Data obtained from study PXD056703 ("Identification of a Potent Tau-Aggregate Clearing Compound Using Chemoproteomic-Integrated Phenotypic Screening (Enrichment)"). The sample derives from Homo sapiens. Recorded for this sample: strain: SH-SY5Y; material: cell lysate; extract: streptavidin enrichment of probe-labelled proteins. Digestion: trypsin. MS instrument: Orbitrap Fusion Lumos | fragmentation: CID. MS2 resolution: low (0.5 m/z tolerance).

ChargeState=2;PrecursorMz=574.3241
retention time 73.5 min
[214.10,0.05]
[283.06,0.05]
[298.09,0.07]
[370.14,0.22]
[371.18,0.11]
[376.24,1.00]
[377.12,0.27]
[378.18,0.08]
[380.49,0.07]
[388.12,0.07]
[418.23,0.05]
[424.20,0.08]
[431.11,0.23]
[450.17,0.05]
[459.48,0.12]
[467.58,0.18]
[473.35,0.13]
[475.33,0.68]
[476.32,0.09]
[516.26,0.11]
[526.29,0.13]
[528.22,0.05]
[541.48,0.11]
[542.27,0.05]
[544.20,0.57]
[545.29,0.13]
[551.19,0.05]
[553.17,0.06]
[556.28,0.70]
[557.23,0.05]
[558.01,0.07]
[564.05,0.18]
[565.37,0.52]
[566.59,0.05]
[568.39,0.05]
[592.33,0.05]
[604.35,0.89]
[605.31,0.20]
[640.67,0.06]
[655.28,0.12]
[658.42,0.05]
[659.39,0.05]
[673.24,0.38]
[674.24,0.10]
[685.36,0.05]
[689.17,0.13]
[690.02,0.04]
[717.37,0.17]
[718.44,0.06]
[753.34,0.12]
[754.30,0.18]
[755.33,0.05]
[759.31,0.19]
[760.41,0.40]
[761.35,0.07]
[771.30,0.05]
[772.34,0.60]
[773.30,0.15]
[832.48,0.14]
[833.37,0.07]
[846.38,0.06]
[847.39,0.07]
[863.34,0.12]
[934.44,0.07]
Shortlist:
- DSLDIEVK[+229.1629] | 99%
Chemical formula: C47[13C]4H87N10[15N]O18; Theoretical neutral mass: 1146.6335 Da; Precursor mass error: +0.1 ppm; Share of listed intensity explained: 63%; Cleavages seen: 6 of 7; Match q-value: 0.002; Order not fixed by the main ion series: D1-S2
Identified fragments:
[214.10,0.05] [?]
[283.06,0.05] [?]
[298.09,0.07] [b3-H2O]
[370.14,0.22] [?]
[371.18,0.11] [?]
[376.24,1.00] [y1]
[377.12,0.27] [y1 isotope]
[378.18,0.08] [?]
[380.49,0.07] [?]
[388.12,0.07] [?]
[418.23,0.05] [?]
[424.20,0.08] [?]
[431.11,0.23] [b4]
[450.17,0.05] [?]
[459.48,0.12] [?]
[467.58,0.18] [?]
[473.35,0.13] [y6 2+]
[475.33,0.68] [y2]
[476.32,0.09] [y2 isotope]
[516.26,0.11] [a5]
[526.29,0.13] [b5-H2O]
[528.22,0.05] [?]
[541.48,0.11] [?]
[542.27,0.05] [?]
[544.20,0.57] [b5]
[545.29,0.13] [b5 isotope]
[551.19,0.05] [?]
[553.17,0.06] [?]
[556.28,0.70] [?]
[557.23,0.05] [?]
[558.01,0.07] [?]
[564.05,0.18] [?]
[565.37,0.52] [precursor-H2O 2+]
[566.59,0.05] [?]
[568.39,0.05] [?]
[592.33,0.05] [?]
[604.35,0.89] [y3]
[605.31,0.20] [y3 isotope]
[640.67,0.06] [?]
[655.28,0.12] [b6-H2O]
[658.42,0.05] [?]
[659.39,0.05] [?]
[673.24,0.38] [b6]
[674.24,0.10] [b6 isotope]
[685.36,0.05] [?]
[689.17,0.13] [?]
[690.02,0.04] [?]
[717.37,0.17] [y4]
[718.44,0.06] [y4 isotope]
[753.34,0.12] [?]
[754.30,0.18] [b7-H2O]
[755.33,0.05] [b7-H2O isotope]
[759.31,0.19] [?]
[760.41,0.40] [?]
[761.35,0.07] [?]
[771.30,0.05] [?]
[772.34,0.60] [b7]
[773.30,0.15] [b7 isotope]
[832.48,0.14] [y5]
[833.37,0.07] [y5 isotope]
[846.38,0.06] [?]
[847.39,0.07] [?]
[863.34,0.12] [?]
[934.44,0.07] [?]